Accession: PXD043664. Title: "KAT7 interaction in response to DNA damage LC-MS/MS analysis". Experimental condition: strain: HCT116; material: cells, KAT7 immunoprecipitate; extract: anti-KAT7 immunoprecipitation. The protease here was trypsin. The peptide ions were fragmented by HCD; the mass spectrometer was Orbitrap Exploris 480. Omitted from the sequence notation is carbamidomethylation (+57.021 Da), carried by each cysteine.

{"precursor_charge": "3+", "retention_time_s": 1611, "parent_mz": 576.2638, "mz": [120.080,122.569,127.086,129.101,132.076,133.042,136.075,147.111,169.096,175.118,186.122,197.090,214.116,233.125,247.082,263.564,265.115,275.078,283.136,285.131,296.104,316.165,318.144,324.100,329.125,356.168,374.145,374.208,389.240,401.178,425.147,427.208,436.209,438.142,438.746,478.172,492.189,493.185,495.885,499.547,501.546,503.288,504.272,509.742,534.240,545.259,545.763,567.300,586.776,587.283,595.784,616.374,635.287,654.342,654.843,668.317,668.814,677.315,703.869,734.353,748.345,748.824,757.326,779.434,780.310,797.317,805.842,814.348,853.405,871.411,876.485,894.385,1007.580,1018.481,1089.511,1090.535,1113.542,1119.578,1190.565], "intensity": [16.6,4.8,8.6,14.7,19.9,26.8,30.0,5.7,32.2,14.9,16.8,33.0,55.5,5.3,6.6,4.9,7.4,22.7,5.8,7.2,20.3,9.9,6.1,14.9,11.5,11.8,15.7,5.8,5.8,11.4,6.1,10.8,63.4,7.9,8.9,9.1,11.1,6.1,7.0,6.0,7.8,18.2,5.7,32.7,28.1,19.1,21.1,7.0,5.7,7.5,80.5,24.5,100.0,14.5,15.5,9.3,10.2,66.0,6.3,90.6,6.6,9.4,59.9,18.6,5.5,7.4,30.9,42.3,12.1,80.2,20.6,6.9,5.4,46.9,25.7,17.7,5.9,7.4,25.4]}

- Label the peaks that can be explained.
  175.118	y1 +R
374.208	y3 +AQ
534.240	y4 +C
635.287	y5 +T
318.144	y5++
734.353	y6 +V
871.411	y7 +H
436.209	y7++
1018.481	y8 +F
509.742	y8++
1089.511	y9 +A
545.259	y9++
1190.565	y10 +T
595.784	y10++
677.315	y11++ +Y
757.326	y12++ +C
814.348	y13++ +N
214.116	b2 +VN
374.145	b3 +C
853.405	y7-H2O
427.208	y7-H2O++
586.776	y10-H2O++
668.317	y11-H2O++
748.824	y12-NH3++
805.842	y13-NH3++
197.090	b2-NH3
186.122	a2
247.082	int NC-CO
265.115	int YT
275.078	int NC
285.131	int FH
296.104	int CY-CO
324.100	int CY
356.168	int AFH
425.147	int CYT
438.142	int NCY
120.080	immonium F
133.042	immonium C(cam)
136.075	immonium Y
545.763	y9++ iso1
587.283	y10-H2O++ iso1
668.814	y11-H2O++ iso1

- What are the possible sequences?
  VNCYTAFHVTCAQR [almost certain, 99%]

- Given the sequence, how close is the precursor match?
  Error -1.1 ppm vs. calculated m/z 576.2645.